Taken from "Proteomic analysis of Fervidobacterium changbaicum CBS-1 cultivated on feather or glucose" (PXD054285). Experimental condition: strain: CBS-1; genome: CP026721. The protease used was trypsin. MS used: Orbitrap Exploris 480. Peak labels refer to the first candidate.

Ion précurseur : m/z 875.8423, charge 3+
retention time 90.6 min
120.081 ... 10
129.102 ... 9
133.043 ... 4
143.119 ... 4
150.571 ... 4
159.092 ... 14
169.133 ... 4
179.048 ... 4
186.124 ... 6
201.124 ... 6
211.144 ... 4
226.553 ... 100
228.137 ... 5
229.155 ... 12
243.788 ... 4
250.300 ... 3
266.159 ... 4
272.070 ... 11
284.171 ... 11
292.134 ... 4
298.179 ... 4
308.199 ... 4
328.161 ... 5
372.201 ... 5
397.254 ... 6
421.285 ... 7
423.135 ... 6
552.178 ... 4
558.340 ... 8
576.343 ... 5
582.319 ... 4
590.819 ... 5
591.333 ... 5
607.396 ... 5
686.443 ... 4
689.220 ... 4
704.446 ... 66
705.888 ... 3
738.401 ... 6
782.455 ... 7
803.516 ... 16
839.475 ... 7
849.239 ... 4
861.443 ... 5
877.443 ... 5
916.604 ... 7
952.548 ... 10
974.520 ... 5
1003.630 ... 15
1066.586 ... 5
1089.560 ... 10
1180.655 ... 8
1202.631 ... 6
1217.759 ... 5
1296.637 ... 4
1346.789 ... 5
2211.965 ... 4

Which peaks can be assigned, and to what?
- y(1)-H2O, 129.102
- a(2), 143.119
- immonium W, 159.092
- y(2)-H2O, 266.159
- y(2), 284.171
- NNV internal, 328.161
- WGK internal, 372.201
- y(3), 397.254
- PPIIH internal, 558.340
- b(11)-NH3^2, 582.319
- b(11)^2, 590.819
- y(5), 607.396
- y(6), 704.446
- y(7), 803.516
- b(8), 839.475
- y(8), 916.604
- b(9), 952.548
- y(9), 1003.630
- b(10), 1066.586
- b(11), 1180.655
- y(11), 1217.759
- y(12), 1346.789

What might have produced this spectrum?
GLWGKPTVINNVETLSLVPPIIHK
Estimated probability: 0.99
Other contenders: nothing close

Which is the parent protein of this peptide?
NADH-quinone oxidoreductase subunit NuoF (CBS1_03035, A0ABX5QRD5), residues 314 to 337.

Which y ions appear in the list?
y2, y3, y5, y6, y7, y8, y9, y11 and y12.

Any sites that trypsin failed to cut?
Count: 0.

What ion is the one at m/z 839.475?
m/z 839.475 corresponds to b(8), i.e. the first 8 residues (GLWGKPTV), charge 1+.